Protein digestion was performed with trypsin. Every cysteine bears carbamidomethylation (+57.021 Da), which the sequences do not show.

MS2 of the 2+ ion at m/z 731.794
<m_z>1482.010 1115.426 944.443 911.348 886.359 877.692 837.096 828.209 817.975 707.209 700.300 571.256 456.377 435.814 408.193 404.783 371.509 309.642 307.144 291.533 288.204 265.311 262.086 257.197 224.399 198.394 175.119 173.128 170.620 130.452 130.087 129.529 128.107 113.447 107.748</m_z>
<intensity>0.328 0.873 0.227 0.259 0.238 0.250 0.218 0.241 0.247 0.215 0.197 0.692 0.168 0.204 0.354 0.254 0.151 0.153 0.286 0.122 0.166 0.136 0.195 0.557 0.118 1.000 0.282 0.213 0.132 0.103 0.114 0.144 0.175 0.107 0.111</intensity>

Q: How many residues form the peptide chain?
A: 12 amino acid residues.

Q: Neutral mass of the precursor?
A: From (m/z − 1.00728) × 2 we get 1461.573 Da.

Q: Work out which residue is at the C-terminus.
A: Lysine, K.

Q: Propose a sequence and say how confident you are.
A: VTM(ox)NDDAEYTCK
Certainty: 0.99

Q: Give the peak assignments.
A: 307.14 is y(2), 408.19 is y(3), 571.26 is y(4), 700.30 is y(5), 886.36 is y(7), 1115.43 is y(9), 130.09 is y(1)-NH3, 173.13 is a(2)

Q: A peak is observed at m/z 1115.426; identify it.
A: The ion observed at m/z 1115.426 is y(9). It represents the last 9 residues (NDDAEYTCK), charge 1+.